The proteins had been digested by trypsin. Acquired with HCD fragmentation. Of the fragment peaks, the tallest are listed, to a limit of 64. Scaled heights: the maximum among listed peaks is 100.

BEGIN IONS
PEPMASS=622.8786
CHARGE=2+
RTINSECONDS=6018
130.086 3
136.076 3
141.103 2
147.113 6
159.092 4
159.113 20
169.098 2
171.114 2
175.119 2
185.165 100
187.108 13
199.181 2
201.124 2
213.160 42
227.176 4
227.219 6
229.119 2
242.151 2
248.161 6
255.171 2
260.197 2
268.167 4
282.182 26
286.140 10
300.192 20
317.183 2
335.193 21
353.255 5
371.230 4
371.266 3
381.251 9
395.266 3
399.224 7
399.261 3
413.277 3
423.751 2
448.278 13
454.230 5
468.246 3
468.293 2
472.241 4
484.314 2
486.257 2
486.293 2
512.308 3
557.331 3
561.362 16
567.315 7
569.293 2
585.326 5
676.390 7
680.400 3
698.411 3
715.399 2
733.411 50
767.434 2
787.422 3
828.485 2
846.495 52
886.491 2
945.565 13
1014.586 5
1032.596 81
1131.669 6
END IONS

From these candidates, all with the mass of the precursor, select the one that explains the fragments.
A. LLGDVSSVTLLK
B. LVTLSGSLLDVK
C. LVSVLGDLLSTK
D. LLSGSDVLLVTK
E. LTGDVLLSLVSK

Answer: C

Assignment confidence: 99%
Ion assignments: 130.086 y1-NH3, 147.113 y1, 159.113 internal-VS-CO, 169.098 internal-VS-H2O, 171.114 internal-LG, 185.165 a2, 187.108 internal-VS, 199.181 internal-LL-CO, 201.124 internal-LS, 213.160 b2, 227.176 internal-LL, 229.119 internal-DL, 248.161 y2, 282.182 b3-H2O, 286.140 internal-LGD, 300.192 b3, 317.183 y3-H2O, 335.193 y3, 371.266 a4, 381.251 b4-H2O, 399.224 internal-LGDL, 399.261 b4, 423.751 y8 2+, 448.278 y4, 557.331 y11-H2O 2+, 561.362 y5, 676.390 y6, 715.399 y7-H2O, 733.411 y7, 828.485 y8-H2O, 846.495 y8, 945.565 y9, 1014.586 y10-H2O, 1032.596 y10, 1131.669 y11